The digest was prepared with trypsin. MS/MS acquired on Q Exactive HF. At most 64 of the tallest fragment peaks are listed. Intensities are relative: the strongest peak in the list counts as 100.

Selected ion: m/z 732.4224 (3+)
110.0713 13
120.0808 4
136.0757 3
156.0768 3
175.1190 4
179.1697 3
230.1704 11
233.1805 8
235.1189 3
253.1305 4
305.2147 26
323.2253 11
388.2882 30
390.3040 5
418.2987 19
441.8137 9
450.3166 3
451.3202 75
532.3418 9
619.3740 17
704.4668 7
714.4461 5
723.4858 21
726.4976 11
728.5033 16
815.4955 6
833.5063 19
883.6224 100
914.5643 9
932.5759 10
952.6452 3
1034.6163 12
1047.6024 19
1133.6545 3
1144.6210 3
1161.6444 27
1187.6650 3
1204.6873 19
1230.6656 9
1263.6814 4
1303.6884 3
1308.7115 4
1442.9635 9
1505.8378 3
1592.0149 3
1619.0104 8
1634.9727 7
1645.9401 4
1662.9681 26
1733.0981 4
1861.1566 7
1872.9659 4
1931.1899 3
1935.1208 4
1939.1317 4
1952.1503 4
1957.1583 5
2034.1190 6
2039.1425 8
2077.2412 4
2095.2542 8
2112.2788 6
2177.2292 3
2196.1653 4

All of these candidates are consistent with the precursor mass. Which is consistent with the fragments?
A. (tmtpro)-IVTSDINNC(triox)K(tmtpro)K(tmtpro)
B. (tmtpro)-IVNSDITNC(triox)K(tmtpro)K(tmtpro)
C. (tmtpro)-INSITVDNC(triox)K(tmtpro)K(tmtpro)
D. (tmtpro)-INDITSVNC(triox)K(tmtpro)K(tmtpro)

Answer: C

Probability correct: 90%
Interpreted peaks: 305.2147 [tag ion]; 390.3040 [a1]; 418.2987 [b1]; 451.3202 [y1]; 532.3418 [b2]; 619.3740 [b3]; 714.4461 [b4-H2O]; 815.4955 [b5-H2O]; 833.5063 [b5]; 883.6224 [y2]; 914.5643 [b6-H2O]; 932.5759 [b6]; 1034.6163 [y3]; 1047.6024 [b7]; 1133.6545 [a8]; 1144.6210 [b8-NH3]; 1161.6444 [b8]; 1263.6814 [y5]